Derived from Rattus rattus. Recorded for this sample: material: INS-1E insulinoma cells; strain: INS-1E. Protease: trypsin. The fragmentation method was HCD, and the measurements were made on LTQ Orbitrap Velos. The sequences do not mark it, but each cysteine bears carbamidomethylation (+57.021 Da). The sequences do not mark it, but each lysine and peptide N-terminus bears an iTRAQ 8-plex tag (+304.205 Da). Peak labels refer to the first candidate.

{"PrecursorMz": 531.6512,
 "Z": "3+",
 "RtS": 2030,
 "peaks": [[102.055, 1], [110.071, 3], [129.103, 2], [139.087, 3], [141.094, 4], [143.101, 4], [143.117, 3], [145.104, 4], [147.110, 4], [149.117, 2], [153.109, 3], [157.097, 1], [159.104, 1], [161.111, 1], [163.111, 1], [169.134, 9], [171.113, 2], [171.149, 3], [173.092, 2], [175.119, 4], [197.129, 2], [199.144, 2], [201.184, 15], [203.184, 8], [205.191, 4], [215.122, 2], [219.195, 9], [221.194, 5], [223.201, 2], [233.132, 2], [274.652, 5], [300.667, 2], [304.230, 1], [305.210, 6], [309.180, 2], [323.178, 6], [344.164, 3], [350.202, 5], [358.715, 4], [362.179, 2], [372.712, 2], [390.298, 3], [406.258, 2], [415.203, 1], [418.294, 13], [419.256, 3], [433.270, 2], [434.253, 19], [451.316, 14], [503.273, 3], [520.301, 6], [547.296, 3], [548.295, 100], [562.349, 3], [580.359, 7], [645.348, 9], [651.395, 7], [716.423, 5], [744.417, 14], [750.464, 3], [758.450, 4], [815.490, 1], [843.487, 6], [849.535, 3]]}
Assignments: imm. E = 102.055 | VA-CO internal = 143.117 | PV-CO internal = 169.134 | VA internal = 171.113 | VV-CO internal = 171.149 | PV internal = 197.129 | VV internal = 199.144 | tag ion = 305.210 | a1 = 406.258 | b1 = 434.253 | y1 = 451.316 | a2 = 520.301 | b2 = 548.295 | y2-H2O = 562.349 | y2 = 580.359 | b3 = 645.348 | y3 = 651.395 | a4 = 716.423 | b4 = 744.417 | y4 = 750.464 | a5 = 815.490 | b5 = 843.487 | y5 = 849.535
Top candidate: ENPVVVAEK
Estimated confidence: confident, 99%
Bonds covered: 8 of 8
Measured neutral mass: 1591.932 Da